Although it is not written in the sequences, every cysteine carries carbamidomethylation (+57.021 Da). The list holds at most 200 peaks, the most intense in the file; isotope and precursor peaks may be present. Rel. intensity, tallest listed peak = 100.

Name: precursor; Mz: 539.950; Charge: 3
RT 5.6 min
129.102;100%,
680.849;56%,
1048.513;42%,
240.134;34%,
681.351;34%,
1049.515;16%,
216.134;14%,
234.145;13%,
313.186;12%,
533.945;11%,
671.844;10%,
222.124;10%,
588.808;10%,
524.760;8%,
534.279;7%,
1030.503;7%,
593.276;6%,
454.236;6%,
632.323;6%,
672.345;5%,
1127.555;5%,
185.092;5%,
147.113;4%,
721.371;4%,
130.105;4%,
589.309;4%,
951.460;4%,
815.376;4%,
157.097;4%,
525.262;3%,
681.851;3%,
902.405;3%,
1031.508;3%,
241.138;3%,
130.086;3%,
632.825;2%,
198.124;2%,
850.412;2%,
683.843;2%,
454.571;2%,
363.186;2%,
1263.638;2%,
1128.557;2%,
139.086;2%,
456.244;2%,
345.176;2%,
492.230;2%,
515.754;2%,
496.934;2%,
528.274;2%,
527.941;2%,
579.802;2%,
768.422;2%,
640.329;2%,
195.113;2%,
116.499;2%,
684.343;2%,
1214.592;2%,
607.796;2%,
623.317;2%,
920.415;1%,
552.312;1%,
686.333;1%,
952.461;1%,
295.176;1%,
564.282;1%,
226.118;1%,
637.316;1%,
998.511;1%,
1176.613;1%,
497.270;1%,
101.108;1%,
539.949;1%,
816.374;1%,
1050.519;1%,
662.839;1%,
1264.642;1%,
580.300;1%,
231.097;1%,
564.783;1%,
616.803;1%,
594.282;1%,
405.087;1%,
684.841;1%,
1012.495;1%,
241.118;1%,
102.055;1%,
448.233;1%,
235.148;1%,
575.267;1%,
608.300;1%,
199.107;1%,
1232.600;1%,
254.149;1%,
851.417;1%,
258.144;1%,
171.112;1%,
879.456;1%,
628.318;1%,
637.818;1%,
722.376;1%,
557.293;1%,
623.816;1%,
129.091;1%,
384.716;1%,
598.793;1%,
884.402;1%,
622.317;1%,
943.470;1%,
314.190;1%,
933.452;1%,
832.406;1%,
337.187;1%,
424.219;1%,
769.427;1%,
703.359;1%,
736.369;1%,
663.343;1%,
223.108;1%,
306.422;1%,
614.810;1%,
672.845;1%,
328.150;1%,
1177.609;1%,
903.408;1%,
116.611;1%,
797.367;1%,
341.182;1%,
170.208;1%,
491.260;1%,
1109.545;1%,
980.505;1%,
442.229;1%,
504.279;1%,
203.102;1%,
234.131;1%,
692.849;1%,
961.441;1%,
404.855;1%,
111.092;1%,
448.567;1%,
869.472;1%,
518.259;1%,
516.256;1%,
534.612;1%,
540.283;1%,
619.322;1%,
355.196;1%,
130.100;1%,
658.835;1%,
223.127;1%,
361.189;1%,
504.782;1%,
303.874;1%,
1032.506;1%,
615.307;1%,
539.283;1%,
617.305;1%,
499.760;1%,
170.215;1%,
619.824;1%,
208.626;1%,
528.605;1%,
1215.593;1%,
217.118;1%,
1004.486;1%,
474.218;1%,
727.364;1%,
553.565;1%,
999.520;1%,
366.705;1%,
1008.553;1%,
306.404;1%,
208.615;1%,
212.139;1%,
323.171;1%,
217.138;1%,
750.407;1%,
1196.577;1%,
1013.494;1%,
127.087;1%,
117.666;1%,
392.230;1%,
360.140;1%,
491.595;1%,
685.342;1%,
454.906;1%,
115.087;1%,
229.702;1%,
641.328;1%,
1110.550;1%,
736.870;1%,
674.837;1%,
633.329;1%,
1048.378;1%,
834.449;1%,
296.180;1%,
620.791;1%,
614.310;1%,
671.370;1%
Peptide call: EKPSKPTEKTEESK
Posterior probability: 0.99
PTMs: none
Elemental formula: C68H116N18O27
Share of listed intensity explained: 87%
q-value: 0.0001
Taxon: Homo sapiens
Neutral mass: 1616.828 Da
Order not shown by the fragments: none
Matched peaks: 147.113 is y1 | 234.145 is y2 | 363.186 is y3 | 492.230 is y4 | 593.276 is y5 | 721.371 is y6 | 361.189 is y6(2+) | 850.412 is y7 | 951.460 is y8 | 1048.513 is y9 | 524.760 is y9(2+) | 1176.613 is y10 | 588.808 is y10(2+) | 1263.638 is y11 | 632.323 is y11(2+) | 680.849 is y12(2+) | 454.236 is y12(3+) | 496.934 is y13(3+) | 258.144 is b2 | 355.196 is b3 | 442.229 is b4 | 768.422 is b7 | 384.716 is b7(2+) | 692.849 is b12(2+) | 736.369 is b13(2+) | 129.102 is y1-H2O | 130.086 is y1-NH3 | 216.134 is y2-H2O | 217.118 is y2-NH3 | 345.176 is y3-H2O | 474.218 is y4-H2O | 575.267 is y5-H2O | 703.359 is y6-H2O | 832.406 is y7-H2O | 933.452 is y8-H2O | 1030.503 is y9-H2O | 515.754 is y9-H2O(2+) | 579.802 is y10-H2O(2+) | 623.317 is y11-H2O(2+) | 671.844 is y12-H2O(2+) | 240.134 is b2-H2O | 241.118 is b2-NH3 | 337.187 is b3-H2O | 424.219 is b4-H2O | 552.312 is b5-H2O | 750.407 is b7-H2O | 879.456 is b8-H2O | 504.279 is b9-H2O(2+) | 619.322 is b11-H2O(2+) | 683.843 is b12-H2O(2+) | 727.364 is b13-H2O(2+) | 102.055 is a1 | 533.945 is parent-H2O(3+) | 539.949 is parent(3+) | 157.097 is PS-CO internal | 171.112 is PT-CO internal | 185.092 is PS internal | 199.107 is PT internal | 203.102 is TE-CO internal | 231.097 is TE internal | 295.176 is KPS-H2O internal | 313.186 is KPS internal | 328.150 is PTE internal | 360.140 is TEE internal | 456.244 is KPTE internal | 557.293 is PTEKT internal | 640.329 is PSKPTE internal | 686.333 is PTEKTE internal | 101.108 is imm K | 130.105 is y1-H2O isotope | 217.138 is y2-H2O isotope | 235.148 is y2 isotope | 241.138 is b2-H2O isotope | 296.180 is KPS-H2O internal isotope | 314.190 is KPS internal isotope | 454.571 is y12(3+) isotope | 454.906 is y12(3+) 2nd isotope | 497.270 is y13(3+) isotope | 504.782 is b9-H2O(2+) isotope | 516.256 is y9-H2O(2+) isotope | 525.262 is y9(2+) isotope | 534.279 is parent-H2O(3+) isotope | 534.612 is parent-H2O(3+) 2nd isotope | 540.283 is parent(3+) isotope | 580.300 is y10-H2O(2+) isotope | 589.309 is y10(2+) isotope | 594.282 is y5 isotope | 619.824 is b11-H2O(2+) isotope | 623.816 is y11-H2O(2+) isotope | 632.825 is y11(2+) isotope | 633.329 is y11(2+) 2nd isotope | 641.328 is PSKPTE internal isotope | 672.345 is y12-H2O(2+) isotope | 672.845 is y12-H2O(2+) 2nd isotope | 681.351 is y12(2+) isotope | 681.851 is y12(2+) 2nd isotope | 684.343 is b12-H2O(2+) isotope | 684.841 is b12-H2O(2+) 2nd isotope | 685.342 is b12-H2O(2+) 3rd isotope | 722.376 is y6 isotope | 736.870 is b13(2+) isotope | 769.427 is b7 isotope | 851.417 is y7 isotope | 952.461 is y8 isotope | 1031.508 is y9-H2O isotope | 1032.506 is y9-H2O 2nd isotope | 1049.515 is y9 isotope | 1050.519 is y9 2nd isotope | 1177.609 is y10 isotope | 1264.642 is y11 isotope

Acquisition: The sample analysed here came from Homo sapiens. Sample details: material: right atrium biopsy; clinical group: mitral valve regurgitation; fraction: 2. Proteins were digested with trypsin. For these measurements the instrument was Q Exactive and fragmentation was done by HCD.